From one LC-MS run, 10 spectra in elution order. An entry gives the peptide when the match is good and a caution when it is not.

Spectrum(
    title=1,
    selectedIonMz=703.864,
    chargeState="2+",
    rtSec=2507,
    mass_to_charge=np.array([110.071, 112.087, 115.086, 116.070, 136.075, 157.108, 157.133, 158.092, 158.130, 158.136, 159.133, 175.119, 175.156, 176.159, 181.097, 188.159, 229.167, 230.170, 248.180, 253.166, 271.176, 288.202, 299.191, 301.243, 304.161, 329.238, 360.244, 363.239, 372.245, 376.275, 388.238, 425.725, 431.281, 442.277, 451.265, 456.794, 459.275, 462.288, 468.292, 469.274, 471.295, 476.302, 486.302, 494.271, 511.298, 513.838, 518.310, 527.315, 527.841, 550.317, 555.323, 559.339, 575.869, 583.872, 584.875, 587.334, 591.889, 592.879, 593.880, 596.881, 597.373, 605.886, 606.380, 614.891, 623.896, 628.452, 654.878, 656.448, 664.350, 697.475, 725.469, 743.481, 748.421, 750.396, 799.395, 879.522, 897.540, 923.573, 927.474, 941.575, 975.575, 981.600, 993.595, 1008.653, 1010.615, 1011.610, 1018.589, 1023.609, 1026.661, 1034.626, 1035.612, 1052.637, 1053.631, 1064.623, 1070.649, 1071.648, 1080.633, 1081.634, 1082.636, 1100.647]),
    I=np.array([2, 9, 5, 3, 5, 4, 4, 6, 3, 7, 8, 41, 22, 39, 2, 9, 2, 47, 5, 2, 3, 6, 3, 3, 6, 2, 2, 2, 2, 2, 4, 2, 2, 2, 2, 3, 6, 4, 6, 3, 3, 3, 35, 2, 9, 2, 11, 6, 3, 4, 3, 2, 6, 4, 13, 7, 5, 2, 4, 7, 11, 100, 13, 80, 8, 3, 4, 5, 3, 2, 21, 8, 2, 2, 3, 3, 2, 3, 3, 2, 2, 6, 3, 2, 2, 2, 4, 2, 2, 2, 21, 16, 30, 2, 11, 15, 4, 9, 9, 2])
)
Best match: (tmt)-S(ph)K(tmt)S(ph)PTLR
Match confidence: 60%
Not ruled out: (tmt)-S(ph)K(tmt)SPT(ph)LR [30%]
Peak assignments for the first candidate: {"175.119": "y1", "288.202": "y2", "486.302": "y4", "157.108": "y1-H2O", "158.092": "y1-NH3", "271.176": "y2-NH3", "468.292": "y4-H2O", "469.274": "y4-NH3", "555.323": "y5-H3PO4", "456.794": "y6-H3PO4++", "656.448": "b2-H3PO4", "654.878": "parent-H3PO4++", "112.087": "Imm-R-NH3", "230.170": "whole tag"}

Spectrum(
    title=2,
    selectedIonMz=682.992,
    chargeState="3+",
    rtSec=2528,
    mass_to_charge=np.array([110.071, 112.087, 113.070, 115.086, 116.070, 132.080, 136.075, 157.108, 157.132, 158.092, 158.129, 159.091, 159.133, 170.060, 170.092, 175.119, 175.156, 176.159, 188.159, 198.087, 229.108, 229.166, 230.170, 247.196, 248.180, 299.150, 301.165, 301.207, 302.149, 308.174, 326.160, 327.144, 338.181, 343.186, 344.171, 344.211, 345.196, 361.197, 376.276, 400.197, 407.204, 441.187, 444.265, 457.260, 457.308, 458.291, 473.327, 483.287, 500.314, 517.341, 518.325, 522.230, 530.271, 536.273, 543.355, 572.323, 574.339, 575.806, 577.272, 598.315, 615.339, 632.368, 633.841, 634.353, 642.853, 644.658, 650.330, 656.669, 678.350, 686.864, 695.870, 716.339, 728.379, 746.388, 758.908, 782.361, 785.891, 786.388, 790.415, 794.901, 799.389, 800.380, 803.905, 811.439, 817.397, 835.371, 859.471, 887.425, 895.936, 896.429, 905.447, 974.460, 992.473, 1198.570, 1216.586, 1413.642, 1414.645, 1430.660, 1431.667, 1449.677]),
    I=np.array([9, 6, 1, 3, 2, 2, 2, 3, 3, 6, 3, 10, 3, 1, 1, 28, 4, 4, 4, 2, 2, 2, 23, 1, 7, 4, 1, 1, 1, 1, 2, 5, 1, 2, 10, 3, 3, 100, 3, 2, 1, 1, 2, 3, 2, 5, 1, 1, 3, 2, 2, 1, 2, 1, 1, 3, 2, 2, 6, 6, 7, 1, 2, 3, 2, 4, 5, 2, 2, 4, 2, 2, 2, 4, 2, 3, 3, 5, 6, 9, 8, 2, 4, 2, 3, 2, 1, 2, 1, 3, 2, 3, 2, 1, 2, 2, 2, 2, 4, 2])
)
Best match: (tmt)-NRDS(ph)DK(tmt)TDTDWR
Match confidence: 98%
Not ruled out: none
Mods: a TMT 6/10/11-plex tag on the N-terminus, phosphorylation on S4 and a TMT 6/10/11-plex tag on K6 | Bonds covered: 7 of 11
Peak assignments: {"175.119": "y1", "361.197": "y2", "577.272": "y4", "575.806": "y7++", "344.211": "b1", "500.314": "b2", "615.339": "b3", "308.174": "b3++", "157.108": "y1-H2O", "158.092": "y1-NH3", "343.186": "y2-H2O", "344.171": "y2-NH3", "1449.677": "y10-H3PO4", "483.287": "b2-NH3", "598.315": "b3-NH3", "799.389": "b5-H3PO4", "400.197": "b5-H3PO4++", "686.864": "b8-H3PO4++", "794.901": "b10-H3PO4++", "835.371": "b10-NH3++", "650.330": "parent-H3PO4+++", "574.339": "int(DK(tmt)T)", "112.087": "Imm-R-NH3", "159.091": "Imm-W", "230.170": "whole tag"}

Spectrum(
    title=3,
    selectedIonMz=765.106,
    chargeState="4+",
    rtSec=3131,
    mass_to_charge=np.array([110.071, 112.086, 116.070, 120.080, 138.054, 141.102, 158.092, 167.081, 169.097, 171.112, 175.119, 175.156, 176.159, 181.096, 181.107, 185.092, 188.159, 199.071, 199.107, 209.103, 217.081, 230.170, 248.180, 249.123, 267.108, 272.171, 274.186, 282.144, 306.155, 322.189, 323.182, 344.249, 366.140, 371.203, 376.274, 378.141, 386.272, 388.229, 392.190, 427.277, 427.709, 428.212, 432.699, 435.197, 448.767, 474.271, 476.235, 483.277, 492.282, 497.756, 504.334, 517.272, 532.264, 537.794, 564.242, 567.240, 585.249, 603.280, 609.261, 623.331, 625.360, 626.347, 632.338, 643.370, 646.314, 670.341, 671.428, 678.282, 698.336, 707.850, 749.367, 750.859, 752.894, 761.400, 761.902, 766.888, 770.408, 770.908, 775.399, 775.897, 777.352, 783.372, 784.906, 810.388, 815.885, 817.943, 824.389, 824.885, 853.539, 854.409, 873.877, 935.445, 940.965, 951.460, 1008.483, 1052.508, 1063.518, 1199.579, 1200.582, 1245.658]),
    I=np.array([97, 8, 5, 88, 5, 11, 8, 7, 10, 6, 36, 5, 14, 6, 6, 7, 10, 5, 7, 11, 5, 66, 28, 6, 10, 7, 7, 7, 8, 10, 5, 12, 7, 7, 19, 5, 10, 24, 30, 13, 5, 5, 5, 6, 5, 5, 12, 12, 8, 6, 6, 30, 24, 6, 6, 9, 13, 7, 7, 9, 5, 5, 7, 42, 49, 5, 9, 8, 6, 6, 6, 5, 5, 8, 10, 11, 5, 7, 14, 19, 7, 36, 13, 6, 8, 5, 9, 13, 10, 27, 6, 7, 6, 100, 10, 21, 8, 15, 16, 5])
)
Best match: (tmt)-RTSS(ph)PRS(ph)PPSSSEIFTPAHEENVR
Match confidence: 75%
Not ruled out: (tmt)-RT(ph)SSPRS(ph)PPSSSEIFTPAHEENVR [5%]; (tmt)-RTS(ph)SPRS(ph)PPSSSEIFTPAHEENVR [5%]
Peak assignments for the first candidate: {"175.119": "y1", "274.186": "y2", "388.229": "y3", "517.272": "y4", "646.314": "y5", "783.372": "y6", "392.190": "y6++", "854.409": "y7", "427.709": "y7++", "951.460": "y8", "476.235": "y8++", "1052.508": "y9", "1199.579": "y10", "386.272": "b1", "497.756": "b6++", "158.092": "y1-NH3", "371.203": "y3-NH3", "643.370": "b4-H3PO4", "322.189": "b4-H3PO4++", "448.767": "b6-H3PO4++", "1063.518": "b7-H3PO4", "532.264": "b7-H3PO4++", "824.389": "b13-H3PO4++", "141.102": "int(PA-CO)", "167.081": "int(PS-H2O)", "169.097": "int(PA)", "171.112": "int(TP-CO)", "181.096": "int(TP-H2O)", "181.107": "int(AH-CO)", "185.092": "int(PS)", "199.071": "int(SE-H2O)", "199.107": "int(TP)", "209.103": "int(AH)", "217.081": "int(SE)", "249.123": "int(FT)", "267.108": "int(HE)", "282.144": "int(PPS)", "306.155": "int(PAH)", "435.197": "int(PAHE)", "564.242": "int(PAHEE)", "585.249": "int(PPSSSE)", "678.282": "int(PAHEEN)", "110.071": "Imm-H", "112.086": "Imm-R-NH3", "120.080": "Imm-F", "230.170": "whole tag", "428.212": "y7++ M+1", "824.885": "b13-H3PO4++ M+1", "1200.582": "y10 M+1"}

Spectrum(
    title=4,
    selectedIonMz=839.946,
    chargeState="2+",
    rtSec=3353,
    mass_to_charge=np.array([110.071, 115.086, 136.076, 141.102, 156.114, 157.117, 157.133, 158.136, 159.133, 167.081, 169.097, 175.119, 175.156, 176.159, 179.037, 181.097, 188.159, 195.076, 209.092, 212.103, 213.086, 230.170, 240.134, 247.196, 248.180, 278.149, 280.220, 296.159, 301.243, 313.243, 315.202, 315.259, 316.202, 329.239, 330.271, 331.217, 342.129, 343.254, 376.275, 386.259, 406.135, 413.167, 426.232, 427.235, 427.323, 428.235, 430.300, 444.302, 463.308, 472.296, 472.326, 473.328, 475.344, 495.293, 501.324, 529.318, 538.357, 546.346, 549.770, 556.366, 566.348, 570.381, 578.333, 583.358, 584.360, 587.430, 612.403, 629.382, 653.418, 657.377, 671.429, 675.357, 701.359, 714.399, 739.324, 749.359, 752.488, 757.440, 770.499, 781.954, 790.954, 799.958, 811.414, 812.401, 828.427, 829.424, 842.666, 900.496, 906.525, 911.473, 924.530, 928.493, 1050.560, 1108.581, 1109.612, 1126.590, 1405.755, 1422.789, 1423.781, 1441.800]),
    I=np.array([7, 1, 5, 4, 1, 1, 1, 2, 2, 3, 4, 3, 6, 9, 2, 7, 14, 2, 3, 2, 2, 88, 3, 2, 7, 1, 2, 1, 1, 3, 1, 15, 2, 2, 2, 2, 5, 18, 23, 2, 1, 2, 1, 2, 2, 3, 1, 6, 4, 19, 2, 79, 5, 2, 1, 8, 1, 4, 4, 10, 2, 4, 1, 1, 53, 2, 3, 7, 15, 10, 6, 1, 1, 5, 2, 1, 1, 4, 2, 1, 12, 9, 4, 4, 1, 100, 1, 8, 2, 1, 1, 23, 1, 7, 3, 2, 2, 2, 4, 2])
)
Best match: (tmt)-LEGQGDVPT(ph)PK(tmt)
Match confidence: 99%
Not ruled out: none
Mods: a TMT 6/10/11-plex tag on the N-terminus, phosphorylation on T9 and a TMT 6/10/11-plex tag on K11 | Bonds covered: 9 of 10
Peak assignments: {"376.275": "y1", "473.328": "y2", "343.254": "b1", "472.296": "b2", "529.318": "b3", "657.377": "b4", "714.399": "b5", "829.424": "b6", "928.493": "b7", "556.366": "y3-H3PO4", "653.418": "y4-H3PO4", "752.488": "y5-H3PO4", "924.530": "y7-H3PO4", "1109.612": "y9-H3PO4", "811.414": "b6-H2O", "812.401": "b6-NH3", "911.473": "b7-NH3", "1108.581": "b9-H3PO4", "315.259": "a1", "444.302": "a2", "501.324": "a3", "629.382": "a4", "900.496": "a7", "790.954": "parent-H3PO4++", "230.170": "whole tag"}

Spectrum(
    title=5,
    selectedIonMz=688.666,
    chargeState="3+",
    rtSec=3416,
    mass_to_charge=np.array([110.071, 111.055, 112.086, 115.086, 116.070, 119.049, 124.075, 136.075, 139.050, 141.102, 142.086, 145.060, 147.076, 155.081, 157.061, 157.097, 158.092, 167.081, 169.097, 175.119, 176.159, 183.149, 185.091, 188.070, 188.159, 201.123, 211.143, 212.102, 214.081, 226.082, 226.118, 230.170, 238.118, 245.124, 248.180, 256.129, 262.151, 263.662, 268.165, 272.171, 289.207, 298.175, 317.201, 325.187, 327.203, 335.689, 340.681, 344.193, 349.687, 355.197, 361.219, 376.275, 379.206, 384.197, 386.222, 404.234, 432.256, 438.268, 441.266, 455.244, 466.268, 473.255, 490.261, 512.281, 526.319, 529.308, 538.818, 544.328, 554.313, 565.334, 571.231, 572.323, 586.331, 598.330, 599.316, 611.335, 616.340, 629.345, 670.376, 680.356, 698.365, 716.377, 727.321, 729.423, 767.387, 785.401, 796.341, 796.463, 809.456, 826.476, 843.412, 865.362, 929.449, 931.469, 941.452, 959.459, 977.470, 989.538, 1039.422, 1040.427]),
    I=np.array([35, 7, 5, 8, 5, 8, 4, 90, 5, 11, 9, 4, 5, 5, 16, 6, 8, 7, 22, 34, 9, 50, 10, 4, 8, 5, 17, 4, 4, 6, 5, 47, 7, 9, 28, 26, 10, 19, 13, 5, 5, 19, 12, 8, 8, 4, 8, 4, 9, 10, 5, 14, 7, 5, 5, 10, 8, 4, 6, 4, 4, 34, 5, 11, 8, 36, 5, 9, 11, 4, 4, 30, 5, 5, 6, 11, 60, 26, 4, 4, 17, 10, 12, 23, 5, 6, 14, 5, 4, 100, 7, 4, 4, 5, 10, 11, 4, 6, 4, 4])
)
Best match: (tmt)-SSS(ph)VGSSSSYPISPAVSR
Match confidence: 90%
Not ruled out: (tmt)-SS(ph)SVGSSSSYPISPAVSR [5%]
Mods: a TMT 6/10/11-plex tag on the N-terminus and phosphorylation on S3 | Bonds covered: 13 of 17
Peak assignments for the first candidate: {"175.119": "y1", "262.151": "y2", "361.219": "y3", "432.256": "y4", "529.308": "y5", "616.340": "y6", "729.423": "y7", "826.476": "y8", "989.538": "y9", "317.201": "b1", "404.234": "b2", "571.231": "b3", "727.321": "b5", "158.092": "y1-NH3", "245.124": "y2-NH3", "344.193": "y3-NH3", "512.281": "y5-NH3", "598.330": "y6-H2O", "599.316": "y6-NH3", "809.456": "y8-NH3", "386.222": "b2-H2O", "473.255": "b3-H3PO4", "572.323": "b4-H3PO4", "629.345": "b5-H3PO4", "716.377": "b6-H3PO4", "796.341": "b6-H2O", "977.470": "b9-H3PO4", "289.207": "a1", "141.102": "int(PA-CO)", "145.060": "int(GS)", "157.097": "int(VG)", "167.081": "int(SP-H2O)", "169.097": "int(PA)", "183.149": "int(PI-CO)", "185.091": "int(SP)", "201.123": "int(IS)", "211.143": "int(PI)", "238.118": "int(SPA-H2O)", "256.129": "int(SPA)", "268.165": "int(PAV)", "298.175": "int(PIS)", "355.197": "int(SPAV)", "466.268": "int(PISPA)", "565.334": "int(PISPAV)", "112.086": "Imm-R-NH3", "136.075": "Imm-Y", "230.170": "whole tag"}

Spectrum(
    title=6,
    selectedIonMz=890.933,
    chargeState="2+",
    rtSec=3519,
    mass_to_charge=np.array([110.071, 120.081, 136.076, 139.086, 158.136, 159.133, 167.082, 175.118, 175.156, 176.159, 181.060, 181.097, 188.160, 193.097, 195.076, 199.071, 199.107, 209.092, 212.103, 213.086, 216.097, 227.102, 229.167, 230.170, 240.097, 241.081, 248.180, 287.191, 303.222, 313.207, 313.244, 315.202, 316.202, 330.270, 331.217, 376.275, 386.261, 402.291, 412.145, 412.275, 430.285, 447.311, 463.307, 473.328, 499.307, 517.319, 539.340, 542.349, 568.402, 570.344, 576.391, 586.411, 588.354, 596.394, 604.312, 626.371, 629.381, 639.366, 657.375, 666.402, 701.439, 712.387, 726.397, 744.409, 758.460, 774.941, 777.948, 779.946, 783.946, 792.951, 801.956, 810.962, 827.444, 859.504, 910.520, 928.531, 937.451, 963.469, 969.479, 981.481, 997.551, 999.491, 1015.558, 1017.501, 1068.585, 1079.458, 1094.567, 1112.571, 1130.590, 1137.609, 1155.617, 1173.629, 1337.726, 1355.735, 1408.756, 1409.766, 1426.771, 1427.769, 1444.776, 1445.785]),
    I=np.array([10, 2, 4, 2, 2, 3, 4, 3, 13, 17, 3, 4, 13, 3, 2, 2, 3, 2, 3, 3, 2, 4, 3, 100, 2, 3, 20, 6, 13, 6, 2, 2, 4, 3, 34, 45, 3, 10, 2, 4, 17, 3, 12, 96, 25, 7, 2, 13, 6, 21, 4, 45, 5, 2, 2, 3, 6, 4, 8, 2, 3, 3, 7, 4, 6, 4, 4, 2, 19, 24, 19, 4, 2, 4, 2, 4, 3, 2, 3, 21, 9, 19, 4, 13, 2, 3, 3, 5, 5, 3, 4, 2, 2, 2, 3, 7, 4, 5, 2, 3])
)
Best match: (tmt)-TVSAS(ph)S(ph)TGDLPK(tmt)
Match confidence: 70%
Not ruled out: (tmt)-TVSAS(ph)ST(ph)GDLPK(tmt) [15%]; (tmt)-TVS(ph)ASS(ph)TGDLPK(tmt) [10%]
Peak assignments for the first candidate: {"376.275": "y1", "473.328": "y2", "586.411": "y3", "701.439": "y4", "758.460": "y5", "859.504": "y6", "331.217": "b1", "430.285": "b2", "517.319": "b3", "588.354": "b4", "568.402": "y3-H2O", "928.531": "y7-H3PO4", "412.275": "b2-H2O", "499.307": "b3-H2O", "570.344": "b4-H2O", "657.375": "b5-H3PO4", "303.222": "a1", "402.291": "a2", "230.170": "whole tag"}

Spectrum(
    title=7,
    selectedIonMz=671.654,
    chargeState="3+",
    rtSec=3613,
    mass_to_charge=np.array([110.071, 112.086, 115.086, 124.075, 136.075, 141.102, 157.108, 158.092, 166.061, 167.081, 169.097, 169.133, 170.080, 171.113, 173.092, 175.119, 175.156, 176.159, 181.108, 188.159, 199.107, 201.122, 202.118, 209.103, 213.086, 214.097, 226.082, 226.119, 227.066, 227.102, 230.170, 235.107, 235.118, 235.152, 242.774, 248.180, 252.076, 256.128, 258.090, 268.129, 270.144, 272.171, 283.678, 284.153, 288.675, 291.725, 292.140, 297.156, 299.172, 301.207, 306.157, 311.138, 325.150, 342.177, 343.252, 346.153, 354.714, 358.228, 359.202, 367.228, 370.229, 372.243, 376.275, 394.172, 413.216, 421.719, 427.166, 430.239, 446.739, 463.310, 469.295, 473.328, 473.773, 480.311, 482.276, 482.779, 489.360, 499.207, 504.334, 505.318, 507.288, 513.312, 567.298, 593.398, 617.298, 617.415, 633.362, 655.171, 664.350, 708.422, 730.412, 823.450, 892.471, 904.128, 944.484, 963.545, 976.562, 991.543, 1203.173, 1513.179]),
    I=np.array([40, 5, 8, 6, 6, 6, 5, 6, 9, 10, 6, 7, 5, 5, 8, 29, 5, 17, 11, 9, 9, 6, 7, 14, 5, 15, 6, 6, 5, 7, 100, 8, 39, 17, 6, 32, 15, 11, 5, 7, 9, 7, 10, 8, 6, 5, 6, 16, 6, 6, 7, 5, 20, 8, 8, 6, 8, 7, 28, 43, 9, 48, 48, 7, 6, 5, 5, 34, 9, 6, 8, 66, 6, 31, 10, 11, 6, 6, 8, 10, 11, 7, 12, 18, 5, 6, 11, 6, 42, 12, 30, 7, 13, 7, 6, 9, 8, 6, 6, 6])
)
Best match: (tmt)-HLLDDS(ph)VMEPHAPSR
Match confidence: 99%
Not ruled out: none
Mods: a TMT 6/10/11-plex tag on the N-terminus and phosphorylation on S6 | Bonds covered: 10 of 14
Peak assignments: {"175.119": "y1", "359.202": "y3", "430.239": "y4", "567.298": "y5", "284.153": "y5++", "664.350": "y6", "367.228": "b1", "480.311": "b2", "593.398": "b3", "708.422": "b4", "354.714": "b4++", "823.450": "b5", "157.108": "y1-H2O", "158.092": "y1-NH3", "342.177": "y3-NH3", "413.216": "y4-NH3", "892.471": "b6-H3PO4", "446.739": "b6-H3PO4++", "991.543": "b7-H3PO4", "256.128": "int(APS)", "306.157": "int(PHA)", "110.071": "Imm-H", "112.086": "Imm-R-NH3", "230.170": "whole tag"}

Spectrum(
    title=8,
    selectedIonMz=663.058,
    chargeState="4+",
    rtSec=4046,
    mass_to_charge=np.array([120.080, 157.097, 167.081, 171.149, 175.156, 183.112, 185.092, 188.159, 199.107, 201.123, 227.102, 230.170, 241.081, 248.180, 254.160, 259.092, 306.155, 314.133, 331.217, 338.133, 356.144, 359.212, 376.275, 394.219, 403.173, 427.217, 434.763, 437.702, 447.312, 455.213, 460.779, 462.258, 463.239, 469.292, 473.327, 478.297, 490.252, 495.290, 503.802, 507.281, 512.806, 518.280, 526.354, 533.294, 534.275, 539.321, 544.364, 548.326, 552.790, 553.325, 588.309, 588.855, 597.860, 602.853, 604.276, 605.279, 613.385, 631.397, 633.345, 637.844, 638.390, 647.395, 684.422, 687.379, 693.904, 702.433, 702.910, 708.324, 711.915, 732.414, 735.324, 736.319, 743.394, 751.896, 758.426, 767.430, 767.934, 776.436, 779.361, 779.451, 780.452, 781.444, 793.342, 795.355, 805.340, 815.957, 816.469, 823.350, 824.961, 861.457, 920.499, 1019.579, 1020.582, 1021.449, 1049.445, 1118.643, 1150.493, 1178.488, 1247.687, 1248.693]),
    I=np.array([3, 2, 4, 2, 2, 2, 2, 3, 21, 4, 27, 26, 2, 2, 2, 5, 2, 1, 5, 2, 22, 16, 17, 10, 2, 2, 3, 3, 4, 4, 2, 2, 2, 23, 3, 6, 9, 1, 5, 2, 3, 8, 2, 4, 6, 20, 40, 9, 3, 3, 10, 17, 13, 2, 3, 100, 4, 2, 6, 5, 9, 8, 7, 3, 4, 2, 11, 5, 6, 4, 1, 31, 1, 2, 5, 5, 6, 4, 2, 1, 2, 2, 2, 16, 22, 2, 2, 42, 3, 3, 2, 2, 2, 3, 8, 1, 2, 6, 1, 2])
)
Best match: (tmt)-EMDMSPEEVVAS(ph)PRAS(ph)PAK(tmt)
Match confidence: 95%
Not ruled out: none
Mods: a TMT 6/10/11-plex tag on the N-terminus, phosphorylation on S12, phosphorylation on S16 and a TMT 6/10/11-plex tag on K19 | Bonds covered: 11 of 18
Peak assignments: {"376.275": "y1", "447.312": "y2", "544.364": "y3", "518.280": "y7++", "359.212": "b1", "490.252": "b2", "605.279": "b3", "736.319": "b4", "823.350": "b5", "1049.445": "b7", "1178.488": "b8", "526.354": "y3-H2O", "613.385": "y4-H3PO4", "684.422": "y5-H3PO4", "469.292": "y7-H3PO4++", "552.790": "y8-H3PO4++", "588.309": "y9-H3PO4++", "637.844": "y10-H3PO4++", "687.379": "y11-H3PO4++", "751.896": "y12-H3PO4++", "805.340": "b5-H2O", "331.217": "a1", "462.258": "a2", "708.324": "a4", "795.355": "a5", "1021.449": "a7", "1150.493": "a8", "157.097": "int(SP-CO)", "167.081": "int(SP-H2O)", "185.092": "int(SP)", "199.107": "int(PE-CO)", "227.102": "int(PE)", "241.081": "int(EE-H2O)", "254.160": "int(PR)", "259.092": "int(EE)", "314.133": "int(SPE)", "338.133": "int(PEE-H2O)", "356.144": "int(PEE)", "455.213": "int(PEEV)", "230.170": "whole tag"}

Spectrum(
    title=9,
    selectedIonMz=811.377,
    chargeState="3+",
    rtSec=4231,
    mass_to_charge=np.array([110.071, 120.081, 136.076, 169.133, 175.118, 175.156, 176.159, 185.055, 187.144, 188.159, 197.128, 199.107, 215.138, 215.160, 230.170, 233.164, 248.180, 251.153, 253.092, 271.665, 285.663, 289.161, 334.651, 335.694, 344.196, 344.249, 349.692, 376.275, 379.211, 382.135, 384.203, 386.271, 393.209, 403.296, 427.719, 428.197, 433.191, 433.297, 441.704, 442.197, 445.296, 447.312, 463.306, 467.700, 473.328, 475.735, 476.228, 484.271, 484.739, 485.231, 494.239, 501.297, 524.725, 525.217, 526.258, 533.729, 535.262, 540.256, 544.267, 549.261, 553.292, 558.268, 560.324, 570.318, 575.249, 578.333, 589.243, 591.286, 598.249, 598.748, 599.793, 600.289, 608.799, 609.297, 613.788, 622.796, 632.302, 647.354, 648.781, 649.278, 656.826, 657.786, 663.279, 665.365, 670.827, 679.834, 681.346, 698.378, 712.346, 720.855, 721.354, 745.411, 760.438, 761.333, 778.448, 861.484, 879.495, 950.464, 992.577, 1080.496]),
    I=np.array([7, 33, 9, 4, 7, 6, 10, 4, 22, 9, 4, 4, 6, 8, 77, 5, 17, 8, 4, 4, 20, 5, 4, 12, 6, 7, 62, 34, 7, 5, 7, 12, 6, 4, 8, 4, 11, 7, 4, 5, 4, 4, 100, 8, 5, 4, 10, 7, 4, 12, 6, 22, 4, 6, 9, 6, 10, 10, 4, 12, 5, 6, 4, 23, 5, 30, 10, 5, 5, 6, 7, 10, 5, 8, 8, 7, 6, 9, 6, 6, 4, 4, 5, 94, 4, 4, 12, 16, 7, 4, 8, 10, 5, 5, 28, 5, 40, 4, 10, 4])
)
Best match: (tmt)-RDS(ph)QSS(ph)NEFLTISDSK(tmt)
Match confidence: 85%
Not ruled out: (tmt)-RDS(ph)QS(ph)SNEFLTISDSK(tmt) [15%]
Mods: a TMT 6/10/11-plex tag on the N-terminus, phosphorylation on S3, phosphorylation on S6 and a TMT 6/10/11-plex tag on K16 | Bonds covered: 11 of 15
Peak assignments for the first candidate: {"376.275": "y1", "463.306": "y2", "578.333": "y3", "665.365": "y4", "778.448": "y5", "879.495": "y6", "992.577": "y7", "386.271": "b1", "501.297": "b2", "251.153": "b2++", "334.651": "b3++", "442.197": "b5++", "445.296": "y2-H2O", "560.324": "y3-H2O", "647.354": "y4-H2O", "760.438": "y5-H2O", "861.484": "y6-H2O", "484.271": "b2-NH3", "285.663": "b3-H3PO4++", "698.378": "b4-H3PO4", "349.692": "b4-H3PO4++", "393.209": "b5-H3PO4++", "433.191": "b5-H2O++", "533.729": "b7-H3PO4++", "598.249": "b8-H3PO4++", "187.144": "int(LT-CO)", "197.128": "int(LT-H2O)", "215.138": "int(LT)", "120.081": "Imm-F", "230.170": "whole tag", "598.748": "b8-H3PO4++ M+1"}

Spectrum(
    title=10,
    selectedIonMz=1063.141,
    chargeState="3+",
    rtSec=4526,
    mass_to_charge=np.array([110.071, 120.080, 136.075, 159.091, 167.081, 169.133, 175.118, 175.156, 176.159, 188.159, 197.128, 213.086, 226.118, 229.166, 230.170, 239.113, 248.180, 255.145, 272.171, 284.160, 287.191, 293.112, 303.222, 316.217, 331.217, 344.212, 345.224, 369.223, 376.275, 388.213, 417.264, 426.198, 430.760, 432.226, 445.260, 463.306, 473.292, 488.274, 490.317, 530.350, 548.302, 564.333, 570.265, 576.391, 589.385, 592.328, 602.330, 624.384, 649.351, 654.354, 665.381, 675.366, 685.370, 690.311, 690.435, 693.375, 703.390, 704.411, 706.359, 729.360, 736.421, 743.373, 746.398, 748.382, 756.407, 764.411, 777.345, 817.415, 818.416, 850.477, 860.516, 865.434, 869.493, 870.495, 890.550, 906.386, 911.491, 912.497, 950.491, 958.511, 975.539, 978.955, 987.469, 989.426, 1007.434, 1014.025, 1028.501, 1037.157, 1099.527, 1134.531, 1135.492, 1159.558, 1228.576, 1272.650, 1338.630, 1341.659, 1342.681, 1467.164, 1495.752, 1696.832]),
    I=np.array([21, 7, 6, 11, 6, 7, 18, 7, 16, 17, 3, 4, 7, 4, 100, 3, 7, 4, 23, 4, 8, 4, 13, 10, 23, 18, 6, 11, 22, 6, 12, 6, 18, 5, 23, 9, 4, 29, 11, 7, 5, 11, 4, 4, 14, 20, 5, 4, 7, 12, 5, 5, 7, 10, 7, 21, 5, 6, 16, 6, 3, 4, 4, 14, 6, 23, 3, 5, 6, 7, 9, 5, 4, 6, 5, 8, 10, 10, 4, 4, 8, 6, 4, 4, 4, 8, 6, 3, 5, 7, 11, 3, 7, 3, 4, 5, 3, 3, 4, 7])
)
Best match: (tmt)-NTFTAWS(ph)DEESDYEIDDRDVNK(tmt)
Match confidence: 85%
Not ruled out: (tmt)-NTFTAWSDEES(ph)DYEIDDRDVNK(tmt) [15%]
Mods: a TMT 6/10/11-plex tag on the N-terminus, phosphorylation on S7 and a TMT 6/10/11-plex tag on K22 | Bonds covered: 14 of 21
Peak assignments for the first candidate: {"376.275": "y1", "490.317": "y2", "589.385": "y3", "704.411": "y4", "860.516": "y5", "430.760": "y5++", "975.539": "y6", "488.274": "y6++", "602.330": "y8++", "1495.752": "y10", "748.382": "y10++", "344.212": "b1", "445.260": "b2", "592.328": "b3", "693.375": "b4", "764.411": "b5", "950.491": "b6", "473.292": "y2-NH3", "958.511": "y6-NH3", "675.366": "b4-H2O", "746.398": "b5-H2O", "1134.531": "b8-H3PO4", "316.217": "a1", "417.264": "a2", "564.333": "a3", "665.381": "a4", "736.421": "a5", "120.080": "Imm-F", "136.075": "Imm-Y", "159.091": "Imm-W", "230.170": "whole tag"}

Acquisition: Sample source (organism): Homo sapiens. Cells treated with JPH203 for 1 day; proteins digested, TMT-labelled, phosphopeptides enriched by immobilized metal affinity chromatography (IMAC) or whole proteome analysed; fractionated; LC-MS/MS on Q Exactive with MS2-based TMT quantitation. Experimental condition: strain: KKU-213; material: biliary tract cancer cells; extract: IMAC phosphopeptide enrichment. Proteins were proteolysed with trypsin. The spectra were recorded on Q Exactive.